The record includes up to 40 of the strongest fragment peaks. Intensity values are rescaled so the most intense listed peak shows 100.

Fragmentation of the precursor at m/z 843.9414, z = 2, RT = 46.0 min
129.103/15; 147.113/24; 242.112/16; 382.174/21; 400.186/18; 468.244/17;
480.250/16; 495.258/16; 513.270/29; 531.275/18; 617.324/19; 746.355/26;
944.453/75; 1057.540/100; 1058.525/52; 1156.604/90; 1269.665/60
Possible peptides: {"SSATALVLTPHEGEFK": "highly likely, 90%"}
Modified residues: none | Formula: C75H119N19O25 | Protein's organism: Brucella abortus | Neutral mass: 1685.868 Da | Order not fixed by the main ion series: S1-A5, T9-P10, H11-E12, G13-F15
Ions assigned:
m/z 129.103: y1-H2O
m/z 147.113: y1
m/z 400.186: b5-H2O
m/z 480.250: y4
m/z 513.270: b6-H2O
m/z 531.275: b6
m/z 746.355: y6
m/z 944.453: y8
m/z 1057.540: y9
m/z 1156.604: y10
m/z 1269.665: y11

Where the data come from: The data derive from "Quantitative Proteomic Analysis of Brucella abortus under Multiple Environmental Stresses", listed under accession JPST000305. Source organism: Brucella abortus. Conditions of this sample: strain: 104-M; material: cells. Protein cleavage by trypsin. MS instrument: Q Exactive.